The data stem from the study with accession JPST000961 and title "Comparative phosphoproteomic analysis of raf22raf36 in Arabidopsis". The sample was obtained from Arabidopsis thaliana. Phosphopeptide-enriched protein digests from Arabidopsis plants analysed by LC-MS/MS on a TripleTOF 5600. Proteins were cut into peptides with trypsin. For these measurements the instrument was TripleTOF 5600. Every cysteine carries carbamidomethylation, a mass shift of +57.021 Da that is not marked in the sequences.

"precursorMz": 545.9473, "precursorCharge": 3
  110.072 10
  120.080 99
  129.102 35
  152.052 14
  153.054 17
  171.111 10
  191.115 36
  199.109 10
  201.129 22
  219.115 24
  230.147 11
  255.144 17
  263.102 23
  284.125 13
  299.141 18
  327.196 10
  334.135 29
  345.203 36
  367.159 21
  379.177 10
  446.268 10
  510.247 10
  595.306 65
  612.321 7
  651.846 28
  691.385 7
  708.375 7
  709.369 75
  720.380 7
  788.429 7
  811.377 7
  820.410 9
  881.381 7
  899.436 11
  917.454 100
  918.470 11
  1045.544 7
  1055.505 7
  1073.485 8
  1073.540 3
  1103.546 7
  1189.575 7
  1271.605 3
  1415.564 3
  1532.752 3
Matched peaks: 446.268 [y4], 820.410 [y8], 917.454 [y9 +P], 1045.544 [y10 +K], 595.306 [y12^2+ +GS], 651.846 [y13^2+ +L], 709.369 [y14^2+ +D], 219.115 [b2 +AF], 334.135 [b3 +D], 1103.546 [b11], 129.102 [y1-H2O], 230.147 [y2-H2O], 327.196 [y3-H2O], 899.436 [y9-H2O], 191.115 [a2], 199.109 [int. TP], 263.102 [int. FD], 284.125 [int. PEG], 120.080 [F immonium]
Best match: AFDLGSKPEGTSTPTK
Confidence: almost certain
Other possibilities: -
Formula: C71H114N18O26
Calculated monoisotopic mass: 1634.8152 Da
Matched intensity: 69%
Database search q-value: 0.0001
Neutral mass: 1634.820 Da